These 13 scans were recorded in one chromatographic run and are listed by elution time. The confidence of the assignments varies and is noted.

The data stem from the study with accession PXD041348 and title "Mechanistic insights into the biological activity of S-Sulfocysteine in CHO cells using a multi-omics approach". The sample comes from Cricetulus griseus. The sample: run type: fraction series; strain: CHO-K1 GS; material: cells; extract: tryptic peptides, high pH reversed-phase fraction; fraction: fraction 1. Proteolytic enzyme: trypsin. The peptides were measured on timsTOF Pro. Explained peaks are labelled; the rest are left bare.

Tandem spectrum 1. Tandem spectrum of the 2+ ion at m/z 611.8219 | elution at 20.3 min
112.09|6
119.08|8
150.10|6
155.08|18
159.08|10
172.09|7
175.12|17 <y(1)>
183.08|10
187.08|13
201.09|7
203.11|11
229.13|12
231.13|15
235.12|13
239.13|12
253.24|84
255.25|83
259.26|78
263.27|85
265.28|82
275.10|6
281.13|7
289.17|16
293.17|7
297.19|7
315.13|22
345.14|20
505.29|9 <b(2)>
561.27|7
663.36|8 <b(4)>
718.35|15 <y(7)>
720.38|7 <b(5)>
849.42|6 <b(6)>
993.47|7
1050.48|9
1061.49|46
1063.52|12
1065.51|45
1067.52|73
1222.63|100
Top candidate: [TMTpro]-AEASGEQAR (confidence 0.90)
Modifications: a TMTpro tag on the N-terminus
Species: Cricetulus griseus
Observed mass: 1221.629 Da
Order not fixed by the main ion series: A1-E2, A3-S4, Q7-A8

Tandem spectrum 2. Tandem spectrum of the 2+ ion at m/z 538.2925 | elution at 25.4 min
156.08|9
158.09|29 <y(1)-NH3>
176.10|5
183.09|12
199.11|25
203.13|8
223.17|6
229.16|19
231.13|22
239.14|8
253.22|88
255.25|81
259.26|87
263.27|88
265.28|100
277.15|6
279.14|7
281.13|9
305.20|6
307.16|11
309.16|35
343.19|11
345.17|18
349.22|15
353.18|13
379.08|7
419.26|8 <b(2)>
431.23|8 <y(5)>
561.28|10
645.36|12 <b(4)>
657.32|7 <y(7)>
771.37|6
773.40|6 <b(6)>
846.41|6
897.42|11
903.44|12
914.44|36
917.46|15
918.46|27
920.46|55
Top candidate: [TMTpro]-GGPEAGAGR (confidence 0.90)
Modifications: a TMTpro tag on the N-terminus
Species: Cricetulus griseus
Observed mass: 1074.570 Da
Order not fixed by the main ion series: G1-G2, P3-E4, A5-G6, A7-R9

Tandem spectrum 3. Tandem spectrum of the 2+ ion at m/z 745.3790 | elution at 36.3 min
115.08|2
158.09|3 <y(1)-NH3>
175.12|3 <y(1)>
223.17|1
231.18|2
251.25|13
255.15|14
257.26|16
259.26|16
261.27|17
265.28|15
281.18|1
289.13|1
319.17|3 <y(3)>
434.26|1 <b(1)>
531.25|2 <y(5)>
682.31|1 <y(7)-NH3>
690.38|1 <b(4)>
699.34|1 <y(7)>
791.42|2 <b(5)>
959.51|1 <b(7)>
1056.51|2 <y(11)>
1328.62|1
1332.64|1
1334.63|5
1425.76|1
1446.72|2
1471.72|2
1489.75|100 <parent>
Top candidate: [TMTpro]-EQAGTPAPDGSR (confidence 0.90)
Modifications: a TMTpro tag on the N-terminus
Species: Cricetulus griseus
Observed mass: 1488.743 Da
Order not fixed by the main ion series: Q2-G4, P6-A7, P8-D9, G10-S11

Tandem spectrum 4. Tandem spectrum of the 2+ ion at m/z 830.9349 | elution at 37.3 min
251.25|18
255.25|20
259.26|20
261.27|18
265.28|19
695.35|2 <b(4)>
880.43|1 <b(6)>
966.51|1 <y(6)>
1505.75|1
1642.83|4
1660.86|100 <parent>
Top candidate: [TMTpro]-SSTDANNESK[TMTpro] (confidence 0.60)
Observed mass: 1659.855 Da

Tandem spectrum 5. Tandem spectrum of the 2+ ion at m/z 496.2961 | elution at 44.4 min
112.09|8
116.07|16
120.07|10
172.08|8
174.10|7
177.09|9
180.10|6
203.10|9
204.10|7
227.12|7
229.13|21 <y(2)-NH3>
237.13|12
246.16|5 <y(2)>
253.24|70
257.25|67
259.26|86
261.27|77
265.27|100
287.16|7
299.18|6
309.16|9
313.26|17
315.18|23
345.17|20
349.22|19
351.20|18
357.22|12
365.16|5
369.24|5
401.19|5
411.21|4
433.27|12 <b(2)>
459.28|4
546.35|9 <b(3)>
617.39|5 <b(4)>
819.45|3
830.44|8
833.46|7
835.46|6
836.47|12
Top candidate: [TMTpro]-GALAEAR (confidence 0.90)
Modifications: a TMTpro tag on the N-terminus
Observed mass: 990.578 Da
Order not fixed by the main ion series: G1-A2, A6-R7

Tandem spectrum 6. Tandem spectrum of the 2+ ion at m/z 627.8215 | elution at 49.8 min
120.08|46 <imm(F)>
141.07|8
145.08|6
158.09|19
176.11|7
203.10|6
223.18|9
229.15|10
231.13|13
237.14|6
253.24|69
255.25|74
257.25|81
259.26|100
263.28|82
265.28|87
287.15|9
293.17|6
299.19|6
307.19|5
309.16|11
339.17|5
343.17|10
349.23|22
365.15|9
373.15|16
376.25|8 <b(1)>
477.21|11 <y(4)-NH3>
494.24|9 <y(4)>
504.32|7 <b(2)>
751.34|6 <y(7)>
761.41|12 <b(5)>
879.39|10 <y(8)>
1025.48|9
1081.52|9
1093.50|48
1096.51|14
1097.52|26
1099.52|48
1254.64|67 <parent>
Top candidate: [TMTpro]-AQAGEFGDR (confidence 0.90)
Modifications: a TMTpro tag on the N-terminus
Observed mass: 1253.628 Da
Order not fixed by the main ion series: A3-E5, F6-R9

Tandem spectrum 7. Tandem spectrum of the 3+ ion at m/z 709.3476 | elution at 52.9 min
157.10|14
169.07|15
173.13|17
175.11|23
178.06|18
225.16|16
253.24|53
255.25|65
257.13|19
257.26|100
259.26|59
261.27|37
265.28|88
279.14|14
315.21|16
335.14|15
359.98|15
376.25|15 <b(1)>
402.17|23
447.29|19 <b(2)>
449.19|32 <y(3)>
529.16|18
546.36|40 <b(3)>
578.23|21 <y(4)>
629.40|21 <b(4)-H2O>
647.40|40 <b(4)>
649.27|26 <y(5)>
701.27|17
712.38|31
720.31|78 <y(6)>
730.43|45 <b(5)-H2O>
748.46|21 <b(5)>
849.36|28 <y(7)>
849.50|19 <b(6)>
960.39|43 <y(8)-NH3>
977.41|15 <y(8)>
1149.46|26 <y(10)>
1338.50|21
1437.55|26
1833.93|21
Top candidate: [TMTpro]-AAVTTTQGDQEAAENC[Carbamidomethyl]R (confidence 0.90)
Modifications: a TMTpro tag on the N-terminus and carbamidomethylation on C16
Observed mass: 2125.021 Da
Order not fixed by the main ion series: G8-D9, N15-R17

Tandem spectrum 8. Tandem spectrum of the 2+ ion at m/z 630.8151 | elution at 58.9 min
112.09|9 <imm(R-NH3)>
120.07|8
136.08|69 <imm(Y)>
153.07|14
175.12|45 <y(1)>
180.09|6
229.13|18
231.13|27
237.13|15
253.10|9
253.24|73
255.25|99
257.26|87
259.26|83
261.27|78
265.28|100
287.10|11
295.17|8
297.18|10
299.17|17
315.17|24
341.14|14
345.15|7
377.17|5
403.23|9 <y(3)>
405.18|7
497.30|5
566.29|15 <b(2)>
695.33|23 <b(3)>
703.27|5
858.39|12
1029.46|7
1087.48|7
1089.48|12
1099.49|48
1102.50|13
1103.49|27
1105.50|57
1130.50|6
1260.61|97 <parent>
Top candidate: [TMTpro]-C[Carbamidomethyl]TEYLDR (confidence 0.90)
Modifications: a TMTpro tag on the N-terminus and carbamidomethylation on C1
Observed mass: 1259.616 Da
Order not fixed by the main ion series: C1-T2, L5-D6

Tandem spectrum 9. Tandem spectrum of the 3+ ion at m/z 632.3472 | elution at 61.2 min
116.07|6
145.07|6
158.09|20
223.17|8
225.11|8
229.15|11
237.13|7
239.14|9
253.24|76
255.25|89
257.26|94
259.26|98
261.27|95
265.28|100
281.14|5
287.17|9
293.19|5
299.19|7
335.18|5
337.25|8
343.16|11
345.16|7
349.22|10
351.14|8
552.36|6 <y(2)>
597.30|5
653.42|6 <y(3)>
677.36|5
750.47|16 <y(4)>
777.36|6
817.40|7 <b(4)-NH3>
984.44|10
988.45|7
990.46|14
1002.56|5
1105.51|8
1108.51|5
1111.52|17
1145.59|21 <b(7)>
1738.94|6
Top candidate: [TMTpro]-EDREPVDPTTK[TMTpro] (confidence 0.90)
Modifications: a TMTpro tag on the N-terminus and a TMTpro tag on K11
Observed mass: 1894.020 Da
Order not fixed by the main ion series: E1-D7, T10-K11

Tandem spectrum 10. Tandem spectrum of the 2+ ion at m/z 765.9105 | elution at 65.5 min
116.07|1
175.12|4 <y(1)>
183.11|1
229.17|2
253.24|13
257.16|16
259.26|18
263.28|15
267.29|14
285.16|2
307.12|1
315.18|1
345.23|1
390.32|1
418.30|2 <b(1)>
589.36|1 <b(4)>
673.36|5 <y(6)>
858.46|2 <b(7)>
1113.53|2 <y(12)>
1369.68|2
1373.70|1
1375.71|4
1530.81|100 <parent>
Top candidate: [TMTpro]-IGGGPGDAAEVQR (confidence 0.90)
Modifications: a TMTpro tag on the N-terminus
Species: Cricetulus griseus
Observed mass: 1529.806 Da
Order not fixed by the main ion series: P5-D7, A8-Q12

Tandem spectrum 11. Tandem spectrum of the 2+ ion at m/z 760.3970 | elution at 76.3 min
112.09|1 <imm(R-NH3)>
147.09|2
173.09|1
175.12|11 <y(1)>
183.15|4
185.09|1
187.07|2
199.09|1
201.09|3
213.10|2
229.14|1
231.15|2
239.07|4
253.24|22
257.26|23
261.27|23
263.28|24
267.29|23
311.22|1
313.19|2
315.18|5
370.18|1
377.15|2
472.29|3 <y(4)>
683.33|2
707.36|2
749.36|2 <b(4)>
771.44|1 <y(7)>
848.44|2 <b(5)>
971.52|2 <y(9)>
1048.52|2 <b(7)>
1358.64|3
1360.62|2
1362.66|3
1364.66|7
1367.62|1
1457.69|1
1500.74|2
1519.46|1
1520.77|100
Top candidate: [TMTpro]-EDAEVAESPLR (confidence 0.90)
Modifications: a TMTpro tag on the N-terminus
Observed mass: 1518.779 Da
Order not fixed by the main ion series: E1-D2, A3-E4, A6-E7, S8-L10

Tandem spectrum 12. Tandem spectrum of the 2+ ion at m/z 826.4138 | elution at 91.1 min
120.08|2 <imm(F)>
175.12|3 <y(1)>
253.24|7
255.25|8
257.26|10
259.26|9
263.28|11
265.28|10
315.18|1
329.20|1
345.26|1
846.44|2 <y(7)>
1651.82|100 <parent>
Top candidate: [TMTpro]-AEGEDEFQIPGR (confidence 0.60)
Observed mass: 1650.813 Da

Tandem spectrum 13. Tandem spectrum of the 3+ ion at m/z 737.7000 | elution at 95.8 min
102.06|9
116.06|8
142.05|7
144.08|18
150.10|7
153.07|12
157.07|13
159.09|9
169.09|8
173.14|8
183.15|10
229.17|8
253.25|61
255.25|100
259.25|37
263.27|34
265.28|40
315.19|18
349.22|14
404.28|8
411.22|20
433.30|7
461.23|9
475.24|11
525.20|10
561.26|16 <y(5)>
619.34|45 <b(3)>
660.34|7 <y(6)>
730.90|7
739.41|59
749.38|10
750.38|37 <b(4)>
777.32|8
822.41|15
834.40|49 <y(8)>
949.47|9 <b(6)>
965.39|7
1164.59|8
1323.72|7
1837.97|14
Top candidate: [TMTpro]-NAEMAQVSEISSVPSSDR (confidence 0.90)
Modifications: a TMTpro tag on the N-terminus
Species: Cricetulus griseus
Observed mass: 2210.078 Da
Order not fixed by the main ion series: N1-E3, A5-Q6, V7-I10, P14-R18